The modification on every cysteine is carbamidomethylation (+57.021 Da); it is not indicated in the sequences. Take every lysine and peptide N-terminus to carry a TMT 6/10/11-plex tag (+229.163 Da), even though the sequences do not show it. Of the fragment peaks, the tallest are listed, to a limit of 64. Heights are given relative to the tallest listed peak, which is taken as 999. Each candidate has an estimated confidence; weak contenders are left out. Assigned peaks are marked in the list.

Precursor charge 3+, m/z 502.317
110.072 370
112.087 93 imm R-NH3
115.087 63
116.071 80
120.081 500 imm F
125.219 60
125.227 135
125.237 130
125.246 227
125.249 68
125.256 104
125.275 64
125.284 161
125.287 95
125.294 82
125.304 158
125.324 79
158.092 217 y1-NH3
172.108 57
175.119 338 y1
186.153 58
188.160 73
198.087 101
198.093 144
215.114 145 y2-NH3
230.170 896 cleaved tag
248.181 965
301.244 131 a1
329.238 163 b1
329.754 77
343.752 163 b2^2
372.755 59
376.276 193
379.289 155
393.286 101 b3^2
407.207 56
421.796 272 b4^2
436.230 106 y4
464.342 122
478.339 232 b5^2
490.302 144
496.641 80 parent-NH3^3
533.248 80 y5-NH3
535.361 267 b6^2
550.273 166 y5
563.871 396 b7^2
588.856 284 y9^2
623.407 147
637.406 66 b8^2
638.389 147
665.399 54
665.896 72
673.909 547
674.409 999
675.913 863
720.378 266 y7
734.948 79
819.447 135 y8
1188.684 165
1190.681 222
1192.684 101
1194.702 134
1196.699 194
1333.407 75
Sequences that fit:
  VKVGINGFGR 99%
Modifications: only the fixed ones; Formula: C63[13C]8H119N17[15N]2O16; Explained intensity: 39%; Cleavages seen: 9 of 9; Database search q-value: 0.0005; Taxon: Gadus morhua

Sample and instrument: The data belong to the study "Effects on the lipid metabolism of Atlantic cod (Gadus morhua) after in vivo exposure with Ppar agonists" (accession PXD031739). Source organism: Gadus morhua. Conditions of this sample: material: liver. Protease for the digest: trypsin. Acquired on Q Exactive with HCD.